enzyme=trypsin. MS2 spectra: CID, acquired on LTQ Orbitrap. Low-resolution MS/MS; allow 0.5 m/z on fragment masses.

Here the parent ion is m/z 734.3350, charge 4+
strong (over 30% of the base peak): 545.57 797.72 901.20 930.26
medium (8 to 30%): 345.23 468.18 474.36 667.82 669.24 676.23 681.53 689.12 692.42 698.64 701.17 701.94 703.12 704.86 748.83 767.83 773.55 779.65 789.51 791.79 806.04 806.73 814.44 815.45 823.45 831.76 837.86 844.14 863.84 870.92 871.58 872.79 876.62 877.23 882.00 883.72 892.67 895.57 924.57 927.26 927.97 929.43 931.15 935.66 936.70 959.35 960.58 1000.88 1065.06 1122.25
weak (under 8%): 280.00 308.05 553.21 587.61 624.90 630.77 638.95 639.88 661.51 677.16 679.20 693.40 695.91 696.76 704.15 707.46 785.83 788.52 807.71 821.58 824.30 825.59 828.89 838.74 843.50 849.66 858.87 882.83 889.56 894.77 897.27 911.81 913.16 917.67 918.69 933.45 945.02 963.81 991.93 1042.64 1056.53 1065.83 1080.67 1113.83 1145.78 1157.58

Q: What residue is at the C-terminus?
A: Arginine (R)

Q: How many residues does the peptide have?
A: 24 residues.

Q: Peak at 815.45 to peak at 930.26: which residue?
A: Delta = 114.81; match: aspartate (D) (residue mass 115.03).

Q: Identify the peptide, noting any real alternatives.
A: C[+57.0215]FC[+57.0215]MTDDKVDKTLEQQENFAEVAR
ID confidence: confident, 99%

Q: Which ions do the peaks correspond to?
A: 308.05 -> b2, 345.23 -> y3, 468.18 -> b3, 474.36 -> y4, 545.57 -> y5, 692.42 -> y6, 693.40 -> y6+i, 767.83 -> y13²⁺, 779.65 -> y20³⁺, 788.52 -> y7-H2O, 789.51 -> y7-NH3, 797.72 -> b19³⁺, 815.45 -> b6, 872.79 -> b14²⁺, 889.56 -> y15²⁺, 930.26 -> b7, 931.15 -> b7+i, 935.66 -> y8, 1000.88 -> b16²⁺, 1065.06 -> b17²⁺, 1122.25 -> b18²⁺, 1157.58 -> b9

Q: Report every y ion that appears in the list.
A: y3, y4, y5, y6, y8, y13, y15 and y20.

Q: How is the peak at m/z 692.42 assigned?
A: m/z 692.42 is y6: the last 6 residues (FAEVAR), charge 1+.

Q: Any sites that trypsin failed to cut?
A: Total missed: 2 (after K8 and K11).

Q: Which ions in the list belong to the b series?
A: b2, b3, b6, b7, b9, b14, b16, b17, b18 and b19.